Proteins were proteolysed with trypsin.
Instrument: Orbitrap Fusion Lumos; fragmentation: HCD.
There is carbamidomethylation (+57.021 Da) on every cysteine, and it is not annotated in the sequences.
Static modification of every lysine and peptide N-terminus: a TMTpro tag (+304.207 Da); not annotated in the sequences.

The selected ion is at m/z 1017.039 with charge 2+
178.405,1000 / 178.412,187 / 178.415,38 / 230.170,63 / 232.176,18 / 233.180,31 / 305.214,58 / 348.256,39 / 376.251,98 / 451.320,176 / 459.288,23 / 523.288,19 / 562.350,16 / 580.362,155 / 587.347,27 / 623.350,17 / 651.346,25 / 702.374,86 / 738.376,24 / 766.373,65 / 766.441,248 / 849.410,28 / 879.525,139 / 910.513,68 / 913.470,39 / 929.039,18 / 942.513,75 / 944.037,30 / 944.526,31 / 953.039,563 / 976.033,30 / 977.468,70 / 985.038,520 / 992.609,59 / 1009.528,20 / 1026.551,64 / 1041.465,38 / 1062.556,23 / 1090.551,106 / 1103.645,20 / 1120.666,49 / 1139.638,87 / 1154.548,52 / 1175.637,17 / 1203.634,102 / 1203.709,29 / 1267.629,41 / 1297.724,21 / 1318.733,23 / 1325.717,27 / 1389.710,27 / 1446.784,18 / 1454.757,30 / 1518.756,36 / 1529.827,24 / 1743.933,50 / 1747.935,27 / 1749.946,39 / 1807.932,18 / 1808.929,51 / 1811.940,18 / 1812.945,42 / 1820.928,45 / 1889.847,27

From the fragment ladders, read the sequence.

A precursor at m/z 1017.039 with charge 2+ means a neutral mass of 2032.063 Da.

y series (read from the C-terminus; start 19.018, water plus a proton):
y1 451.320: +432.302 = K(+304.21)
y2 580.362: +129.042 = E
y3 766.441: +186.079 = W
y4 879.525: +113.084 = L/I
y5 992.609: +113.084 = L/I
y6 1120.666: +128.057 = Q
What is left from the last y ion to MH+: 912.40 = residues left unassigned

b series from the N-terminal end, starting value H+ (1.007):
b1 376.251: +375.244 = A with the terminal +304.21
b2 523.288: +147.037 = M(+15.99)
b3 651.346: +128.058 = Q
b4 766.373: +115.027 = D
b6 1041.465: +275.092 = possibly M(+15.99) + Q
b7 1154.548: +113.083 = L/I
b8 1267.629: +113.081 = L/I
Last b -> MH+ - H2O (whole peptide): 747.43 = residues left unassigned

The complement of y 1120.666 lies 147.04 from b 766.373: M(+15.99)

The matching peptide is AM(ox)QDM(ox)QLLWEK; 2032.062 Da is its calculated mass. Note that the steps do not separate L from I.

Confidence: 0.99
Ions assigned: 305.214 (cleaved tag), 348.256 (a1), 376.251 (b1), 451.320 (y1), 459.288 (b2-64), 523.288 (b2), 562.350 (y2-18), 580.362 (y2), 587.347 (b3-64), 623.350 (a3), 651.346 (b3), 702.374 (b4-64), 738.376 (a4), 766.373 (b4), 766.441 (y3), 849.410 (b5-64), 879.525 (y4), 977.468 (b6-64), 985.038 (precursor-64(2+)), 992.609 (y5), 1041.465 (b6), 1090.551 (b7-64), 1103.645 (y6-17), 1120.666 (y6), 1154.548 (b7), 1203.634 (b8-64), 1203.709 (y7-64), 1267.629 (b8), 1318.733 (y8-64), 1389.710 (b9-64), 1446.784 (y9-64), 1518.756 (b10-64)